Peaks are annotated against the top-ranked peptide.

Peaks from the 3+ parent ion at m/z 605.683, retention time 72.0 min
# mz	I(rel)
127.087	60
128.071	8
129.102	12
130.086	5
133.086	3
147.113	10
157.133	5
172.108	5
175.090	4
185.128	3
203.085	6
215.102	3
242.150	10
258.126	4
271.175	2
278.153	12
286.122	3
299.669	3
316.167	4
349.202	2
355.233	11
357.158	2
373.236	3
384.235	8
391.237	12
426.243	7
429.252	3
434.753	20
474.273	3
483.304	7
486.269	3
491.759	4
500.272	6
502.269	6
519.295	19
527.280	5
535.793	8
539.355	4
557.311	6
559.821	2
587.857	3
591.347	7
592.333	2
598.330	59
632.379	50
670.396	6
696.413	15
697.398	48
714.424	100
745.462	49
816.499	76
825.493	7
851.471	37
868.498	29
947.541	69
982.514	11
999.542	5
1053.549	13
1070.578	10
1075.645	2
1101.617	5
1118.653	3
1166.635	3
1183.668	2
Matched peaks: 147.11 = y1 | 278.15 = y2 | 391.24 = y3 | 519.30 = y4 | 632.38 = y5 | 745.46 = y6 | 373.24 = y6^2+ | 816.50 = y7 | 947.54 = y8 | 474.27 = y8^2+ | 559.82 = y9^2+ | 384.24 = b3 | 483.30 = b4 | 598.33 = b5 | 299.67 = b5^2+ | 697.40 = b6 | 349.20 = b6^2+ | 868.50 = b7 | 434.75 = b7^2+ | 999.54 = b8 | 500.27 = b8^2+ | 1070.58 = b9 | 535.79 = b9^2+ | 1183.67 = b10 | 592.33 = b10^2+ | 129.10 = y1-H2O | 130.09 = y1-NH3 | 502.27 = y4-NH3 | 1101.62 = y9-NH3 | 851.47 = b7-NH3 | 426.24 = b7-NH3^2+ | 982.51 = b8-NH3 | 491.76 = b8-NH3^2+ | 1053.55 = b9-NH3 | 527.28 = b9-NH3^2+ | 1166.64 = b10-NH3 | 157.13 = AI-CO internal | 175.09 = MA-CO internal | 185.13 = AI internal | 203.09 = MA internal | 215.10 = VD internal | 242.15 = LQ internal | 271.18 = VK[Carbamyl] internal | 316.17 = MAI internal | 355.23 = ILQ internal | 429.25 = MAIL internal
Likeliest peptide: RVQVDVK[Carbamyl]MAILQIMK
Confidence: 0.90
Other contenders: -
Mods: carbamylation on K7; Elemental formula: C79H143N23O21S2; Theoretical neutral mass: 1814.0270 Da; Bonds covered: 12 of 14; Taxon: Homo sapiens

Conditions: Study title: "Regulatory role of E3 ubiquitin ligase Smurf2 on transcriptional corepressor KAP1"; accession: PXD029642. This sample is of Homo sapiens origin. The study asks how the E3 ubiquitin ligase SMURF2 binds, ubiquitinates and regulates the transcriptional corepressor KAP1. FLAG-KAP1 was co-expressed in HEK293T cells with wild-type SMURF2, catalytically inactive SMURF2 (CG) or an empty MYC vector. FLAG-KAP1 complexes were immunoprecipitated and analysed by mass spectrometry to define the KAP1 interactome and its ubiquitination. Proteolytic enzyme: trypsin. For these measurements the instrument was Q Exactive and fragmentation was done by HCD.